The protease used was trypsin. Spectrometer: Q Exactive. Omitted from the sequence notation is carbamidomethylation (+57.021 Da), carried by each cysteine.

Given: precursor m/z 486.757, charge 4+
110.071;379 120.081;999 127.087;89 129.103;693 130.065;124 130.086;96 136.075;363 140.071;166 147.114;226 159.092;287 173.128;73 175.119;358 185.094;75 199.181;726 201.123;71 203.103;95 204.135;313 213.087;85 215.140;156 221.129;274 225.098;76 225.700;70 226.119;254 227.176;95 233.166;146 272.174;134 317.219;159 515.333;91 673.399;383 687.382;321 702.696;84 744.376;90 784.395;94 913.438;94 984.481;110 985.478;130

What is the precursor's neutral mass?
1942.999 Da, i.e. (m/z − 1.00728) × 4.

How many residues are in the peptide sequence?
Peptide length = 17 residues.

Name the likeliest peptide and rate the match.
LIETFLDKAEDQSHIGK
Conf.: very high

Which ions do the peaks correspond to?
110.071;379[imm H] 120.081;999[imm F] 127.087;89[?] 129.103;693[y(1)-H2O] 130.065;124[?] 130.086;96[y(1)-NH3] 136.075;363[?] 140.071;166[?] 147.114;226[y(1)] 159.092;287[?] 173.128;73[?] 175.119;358[?] 185.094;75[?] 199.181;726[a(2)] 201.123;71[?] 203.103;95[?] 204.135;313[y(2)] 213.087;85[?] 215.140;156[?] 221.129;274[?] 225.098;76[int SH] 225.700;70[?] 226.119;254[?] 227.176;95[b(2)] 233.166;146[?] 272.174;134[?] 317.219;159[y(3)] 515.333;91[?] 673.399;383[?] 687.382;321[?] 702.696;84[?] 744.376;90[y(13)²⁺] 784.395;94[y(7)] 913.438;94[y(8)] 984.481;110[y(9)] 985.478;130[y(9) 13C]